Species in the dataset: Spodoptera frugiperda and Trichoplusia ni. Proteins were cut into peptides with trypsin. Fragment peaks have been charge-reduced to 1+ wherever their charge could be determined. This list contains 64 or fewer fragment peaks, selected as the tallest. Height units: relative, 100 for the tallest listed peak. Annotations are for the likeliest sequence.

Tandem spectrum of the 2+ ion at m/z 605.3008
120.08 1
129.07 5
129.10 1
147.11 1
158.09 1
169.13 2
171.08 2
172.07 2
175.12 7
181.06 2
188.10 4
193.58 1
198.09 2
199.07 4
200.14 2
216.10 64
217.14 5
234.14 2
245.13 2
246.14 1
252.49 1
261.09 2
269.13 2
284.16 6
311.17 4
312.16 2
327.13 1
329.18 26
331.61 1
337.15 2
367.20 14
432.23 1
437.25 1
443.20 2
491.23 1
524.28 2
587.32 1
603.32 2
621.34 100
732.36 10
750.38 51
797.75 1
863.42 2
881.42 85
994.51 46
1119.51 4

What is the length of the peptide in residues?
Length: 10 residues.

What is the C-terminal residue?
Arginine, symbol R.

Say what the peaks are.
y(1)-NH3	158.09
y(1)	175.12
a(2)	188.10
b(2)-H2O	198.09
b(2)-NH3	199.07
b(2)	216.10
int. LM-CO	217.14
int. LM	245.13
int. ME	261.09
y(5)^2+	311.17
b(3)-NH3	312.16
b(3)	329.18
y(3)	437.25
b(4)-NH3	443.20
y(4)	524.28
y(5)-H2O	603.32
y(5)	621.34
y(6)-H2O	732.36
y(6)	750.38
y(7)-H2O	863.42
y(7)	881.42
y(8)	994.51

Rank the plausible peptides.
  TNLMEPSYVR: high, 99%

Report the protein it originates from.
Presequence protease, mitochondrial (LOC113504279, A0A7E5WQ74, Trichoplusia ni), residues 475 to 484 (shared; other genes: 1).

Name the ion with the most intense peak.
The annotation at m/z 621.34 is y(5), which stands for the last 5 residues (PSYVR), charge 1+.

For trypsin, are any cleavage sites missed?
Missed sites: 0.

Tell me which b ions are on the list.
b2 and b3.